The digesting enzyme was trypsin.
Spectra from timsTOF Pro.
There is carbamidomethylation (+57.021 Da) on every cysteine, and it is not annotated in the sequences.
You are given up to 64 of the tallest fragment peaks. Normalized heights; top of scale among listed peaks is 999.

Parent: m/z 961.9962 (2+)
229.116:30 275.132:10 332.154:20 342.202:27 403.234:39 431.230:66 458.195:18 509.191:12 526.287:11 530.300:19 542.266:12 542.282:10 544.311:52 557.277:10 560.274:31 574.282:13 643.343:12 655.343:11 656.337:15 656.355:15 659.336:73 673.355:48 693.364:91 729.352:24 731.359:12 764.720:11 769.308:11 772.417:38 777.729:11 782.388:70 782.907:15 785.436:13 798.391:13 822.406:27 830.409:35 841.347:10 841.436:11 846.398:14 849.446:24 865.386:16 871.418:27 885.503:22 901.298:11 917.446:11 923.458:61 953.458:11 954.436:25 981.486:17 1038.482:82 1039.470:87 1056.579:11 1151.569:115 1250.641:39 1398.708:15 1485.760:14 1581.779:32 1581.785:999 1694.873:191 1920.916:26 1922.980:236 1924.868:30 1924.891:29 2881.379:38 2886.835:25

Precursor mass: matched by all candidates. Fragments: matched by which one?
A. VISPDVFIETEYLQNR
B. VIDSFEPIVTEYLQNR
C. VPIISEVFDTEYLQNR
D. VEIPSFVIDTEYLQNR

VEIPSFVIDTEYLQNR, labeled D. b and y ions that find a matching peak: 4 for A, 4 for B, 6 for C and 15 for D.

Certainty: 99%
Fragment matches: y(13) at 1581.785, precursor at 1922.980, y(14) at 1694.873, y(9) at 1151.569, y(5) at 693.364, y(8) at 1038.482, internal PSFVID at 659.336, y(13)-H2O++ at 782.388, internal PSFV at 431.230, y(7) at 923.458, internal PSFVI at 544.311, b(6) at 673.355, y(10) at 1250.641, b(7) at 772.417, b(2) at 229.116, y(6) at 822.406, b(3) at 342.202, b(8) at 885.503, y(4) at 530.300, b(5) at 526.287, b(6)-H2O at 655.343